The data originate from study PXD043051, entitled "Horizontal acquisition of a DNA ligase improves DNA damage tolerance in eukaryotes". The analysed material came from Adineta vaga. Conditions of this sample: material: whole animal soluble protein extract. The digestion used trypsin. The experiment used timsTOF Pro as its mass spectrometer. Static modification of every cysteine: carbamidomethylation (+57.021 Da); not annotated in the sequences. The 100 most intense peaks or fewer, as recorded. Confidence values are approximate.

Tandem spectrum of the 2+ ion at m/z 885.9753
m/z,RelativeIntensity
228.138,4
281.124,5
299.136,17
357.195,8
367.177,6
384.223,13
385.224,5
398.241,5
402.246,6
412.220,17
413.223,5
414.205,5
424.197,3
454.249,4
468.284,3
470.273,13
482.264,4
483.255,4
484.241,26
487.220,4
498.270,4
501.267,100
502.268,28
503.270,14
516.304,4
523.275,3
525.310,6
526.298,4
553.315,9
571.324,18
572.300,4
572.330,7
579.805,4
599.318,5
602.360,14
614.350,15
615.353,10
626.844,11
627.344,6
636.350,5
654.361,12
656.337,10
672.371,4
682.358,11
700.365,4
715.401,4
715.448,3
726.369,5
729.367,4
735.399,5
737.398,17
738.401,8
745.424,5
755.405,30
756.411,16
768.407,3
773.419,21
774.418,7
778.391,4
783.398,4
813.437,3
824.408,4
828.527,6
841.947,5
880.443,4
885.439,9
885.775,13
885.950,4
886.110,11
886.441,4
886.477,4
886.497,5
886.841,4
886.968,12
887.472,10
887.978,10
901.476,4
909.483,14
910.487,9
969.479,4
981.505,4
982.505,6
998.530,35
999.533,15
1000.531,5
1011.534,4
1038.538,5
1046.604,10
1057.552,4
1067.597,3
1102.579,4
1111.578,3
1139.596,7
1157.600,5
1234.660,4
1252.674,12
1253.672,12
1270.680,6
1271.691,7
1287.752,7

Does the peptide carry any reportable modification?
No.

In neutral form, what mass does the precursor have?
1769.936 Da; that is (m/z − 1.00728) times 2.

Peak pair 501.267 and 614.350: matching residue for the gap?
It works out to 113.083, which fits leucine or isoleucine (L/I) (residue mass 113.084).

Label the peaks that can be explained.
501.267 = y5, 614.350 = y6 +L, 715.401 = y7 +T, 901.476 = y8 +W, 998.530 = y9 +P, 470.273 = b4, 571.324 = b5 +T, 672.371 = b6 +T, 773.419 = b7 +T, 1157.600 = b10 +PWT, 1270.680 = b11 +L, 483.255 = y5-H2O, 484.241 = y5-NH3, 981.505 = y9-NH3, 553.315 = b5-H2O, 654.361 = b6-H2O, 755.405 = b7-H2O, 1038.538 = b9-H2O, 1139.596 = b10-H2O, 1252.674 = b11-H2O, 745.424 = a7, 281.124 = int. PSN-H2O, 299.136 = int. PSN, 412.220 = int. LPSN, 498.270 = int. PWTL, 682.358 = int. PWTLPS, 413.223 = int. LPSN M+1, 502.268 = y5 M+1, 503.270 = y5 M+2, 572.330 = b5 M+1, 615.353 = y6 M+1, 756.411 = b7-H2O M+1, 774.418 = b7 M+1, 999.533 = y9 M+1, 1000.531 = y9 M+2, 1253.672 = b11-H2O M+1, 1271.691 = b11 M+1

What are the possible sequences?
LVAWTTTPWTLPSNLA (confidence 99%)

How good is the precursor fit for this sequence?
The error is +0.5 ppm, given a calculated m/z of 885.9749.

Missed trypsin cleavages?
Missed cleavages: none.